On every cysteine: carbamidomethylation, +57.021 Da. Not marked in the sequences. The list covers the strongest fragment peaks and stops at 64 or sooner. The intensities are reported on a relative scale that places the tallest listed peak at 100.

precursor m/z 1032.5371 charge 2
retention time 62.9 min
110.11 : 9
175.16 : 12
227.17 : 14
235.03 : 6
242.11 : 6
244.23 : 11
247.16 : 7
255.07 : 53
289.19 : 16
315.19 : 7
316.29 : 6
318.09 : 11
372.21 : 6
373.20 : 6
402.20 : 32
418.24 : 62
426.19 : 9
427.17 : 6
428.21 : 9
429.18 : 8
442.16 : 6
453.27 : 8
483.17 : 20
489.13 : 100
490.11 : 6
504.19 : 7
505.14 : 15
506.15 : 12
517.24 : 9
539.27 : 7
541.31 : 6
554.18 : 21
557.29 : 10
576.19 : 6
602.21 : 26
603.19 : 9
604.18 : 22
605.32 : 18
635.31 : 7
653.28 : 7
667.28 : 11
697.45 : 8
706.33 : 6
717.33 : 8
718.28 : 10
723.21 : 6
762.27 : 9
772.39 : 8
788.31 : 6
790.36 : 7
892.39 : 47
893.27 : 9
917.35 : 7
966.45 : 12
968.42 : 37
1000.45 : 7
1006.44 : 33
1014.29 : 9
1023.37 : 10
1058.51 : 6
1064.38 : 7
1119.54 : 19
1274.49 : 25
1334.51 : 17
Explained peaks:
b4: 489.13
b3: 418.24
b2: 255.07
y9: 892.39
y10: 1006.44
b5: 602.21
y6: 554.18
y5: 483.17
y11: 1119.54
y13: 1334.51
y3: 289.19
a2: 227.17
y1: 175.16
y7: 667.28
p-H2O^2: 1023.37
y4: 426.19
b5 13C: 603.19
imm. H: 110.11
y9 13C: 893.27
y10^2: 504.19
a8: 917.35
b9: 1058.51
y15^2: 788.31
b4 13C: 490.11
Peptide call: [+26.0157]-VEYALQSQINPQLAGHGGR
Conf.: 90%
Calculated mass: 2063.0548 Da | Share of listed intensity explained: 56% | Backbone bonds with an ion: 14 of 18 | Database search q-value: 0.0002 | Order taken from the database: V1-E2, S7-Q8, P11-Q12

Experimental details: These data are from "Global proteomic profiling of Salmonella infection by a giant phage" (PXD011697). Biological source: Salmonella phage SPN3US. Sample details: material: cells; medium: M9CA medium with glucose. Proteins were proteolysed with trypsin. Instrument used: Orbitrap Fusion Lumos. Expect fragment mass errors of up to 0.5 m/z.